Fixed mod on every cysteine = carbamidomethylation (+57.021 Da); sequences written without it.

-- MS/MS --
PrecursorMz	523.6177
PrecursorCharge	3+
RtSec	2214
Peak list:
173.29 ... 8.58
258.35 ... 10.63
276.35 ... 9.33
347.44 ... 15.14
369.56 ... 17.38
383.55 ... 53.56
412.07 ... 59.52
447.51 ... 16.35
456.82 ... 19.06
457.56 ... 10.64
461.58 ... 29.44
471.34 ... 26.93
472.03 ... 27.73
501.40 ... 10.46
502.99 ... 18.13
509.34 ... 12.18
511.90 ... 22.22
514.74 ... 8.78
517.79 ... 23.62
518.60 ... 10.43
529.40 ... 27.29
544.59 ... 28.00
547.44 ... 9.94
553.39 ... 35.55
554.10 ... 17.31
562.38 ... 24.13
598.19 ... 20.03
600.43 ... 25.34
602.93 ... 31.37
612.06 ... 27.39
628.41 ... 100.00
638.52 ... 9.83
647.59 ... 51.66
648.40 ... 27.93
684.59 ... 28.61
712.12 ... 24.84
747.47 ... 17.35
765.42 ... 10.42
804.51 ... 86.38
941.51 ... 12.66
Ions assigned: 276.35 [y2] | 547.44 [y5] | 648.40 [y6] | 747.47 [y7] | 804.51 [y8] | 941.51 [y9] | 471.34 [y9(2+)] | 258.35 [b2] | 529.40 [b5] | 628.41 [b6] | 765.42 [b7] | 383.55 [b7(2+)] | 412.07 [b8(2+)] | 461.58 [b9(2+)] | 562.38 [b11(2+)] | 612.06 [b12(2+)] | 647.59 [b13(2+)] | 712.12 [b14(2+)] | 502.99 [b10-18(2+)] | 553.39 [b11-18(2+)] | 602.93 [b12-18(2+)] | 638.52 [b13-18(2+)] | 600.43 [a6] | 511.90 [b10(2+) or y10-18(2+)] | 517.79 [p-18(3+)]
Hits:
1) TRDGVVHGVTTVAEK: 0.99
Mods: none
Error: -0.3 ppm
Order not fixed by the main ion series: T1-R2, D3-V5

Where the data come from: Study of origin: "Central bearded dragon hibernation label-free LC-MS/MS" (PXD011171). This one is from Pogona vitticeps. Proteins were digested with trypsin. Spectrometer: Orbitrap Fusion Lumos. Fragment m/z values are accurate only to about 0.5.